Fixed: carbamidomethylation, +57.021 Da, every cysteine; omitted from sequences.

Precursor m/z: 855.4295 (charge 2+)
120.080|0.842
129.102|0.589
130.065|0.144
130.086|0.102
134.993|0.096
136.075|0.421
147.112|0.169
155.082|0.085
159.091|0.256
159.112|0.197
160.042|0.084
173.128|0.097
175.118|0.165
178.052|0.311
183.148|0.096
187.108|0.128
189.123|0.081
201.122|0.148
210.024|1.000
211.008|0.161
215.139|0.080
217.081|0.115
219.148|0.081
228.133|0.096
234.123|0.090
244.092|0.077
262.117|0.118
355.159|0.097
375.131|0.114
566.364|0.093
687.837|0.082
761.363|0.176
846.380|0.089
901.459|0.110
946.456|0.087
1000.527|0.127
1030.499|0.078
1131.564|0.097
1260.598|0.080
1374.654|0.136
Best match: ATEEQLKTVMENFVA - very likely, 85%
Modifications: none; Calculated monoisotopic mass: 1708.8342 Da; Precursor mass error: +6.0 ppm; Matched intensity: 26%; From protein: Albumin (ALB, P02769); Protein positions: 562-576; Taxon: Bos taurus; Observed mass: 1708.844 Da; Stretches of unproven order: A1-T8, V14-A15
Peak assignments: 120.080 F immonium | 761.363 b13++ | 1374.654 b12+ | 1000.527 b9+ | 375.131 int. MEN | 901.459 b8+ | 1131.564 b10+ | 155.082 b2-H2O+ | 189.123 y2+ | 1260.598 b11+

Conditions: Species in the dataset: Homo sapiens and Mus musculus. The protease used was trypsin. The peptides were measured on Q Exactive.